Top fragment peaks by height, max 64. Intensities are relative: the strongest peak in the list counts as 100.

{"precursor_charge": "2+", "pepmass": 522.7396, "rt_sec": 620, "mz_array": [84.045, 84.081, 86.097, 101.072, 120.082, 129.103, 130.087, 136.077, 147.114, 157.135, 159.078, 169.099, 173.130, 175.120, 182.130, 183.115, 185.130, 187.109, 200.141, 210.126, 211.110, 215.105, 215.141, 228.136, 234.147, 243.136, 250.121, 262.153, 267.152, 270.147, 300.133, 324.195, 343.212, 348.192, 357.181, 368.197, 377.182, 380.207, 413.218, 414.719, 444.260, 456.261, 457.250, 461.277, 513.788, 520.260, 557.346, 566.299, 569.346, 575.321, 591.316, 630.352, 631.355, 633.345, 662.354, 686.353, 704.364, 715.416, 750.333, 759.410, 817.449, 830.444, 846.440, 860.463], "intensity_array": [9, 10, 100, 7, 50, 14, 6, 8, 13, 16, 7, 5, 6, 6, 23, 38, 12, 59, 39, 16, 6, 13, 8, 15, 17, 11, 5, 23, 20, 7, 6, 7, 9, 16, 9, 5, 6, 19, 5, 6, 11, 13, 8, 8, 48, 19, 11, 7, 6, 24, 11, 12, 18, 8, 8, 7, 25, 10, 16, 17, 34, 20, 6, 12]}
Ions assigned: 147.114 is y1 +K, 750.333 is y7, 129.103 is y1-18, 130.087 is y1-17, 187.109 is y2-17, 267.152 is a2, 368.197 is a3, 84.045 is immonium E-18, 84.081 is immonium K-17, 120.082 is immonium F
Sequence: FFTDENSGK [90%]
Modified residues: none | Chemical formula: C46H65N11O17 | Calculated mass: 1043.4560 Da | Taxon: Saccharomyces cerevisiae | Measured neutral mass: 1043.465 Da | Residues whose order the peaks leave open: T3-G8

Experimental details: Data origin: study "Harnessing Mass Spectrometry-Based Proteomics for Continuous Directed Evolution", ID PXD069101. Source organism: Saccharomyces cerevisiae. Conditions of this sample: method: nano C18 LC, Orbitrap Fusion DDA, label-free. Peptides were produced with trypsin as the protease. Fragmentation method: HCD.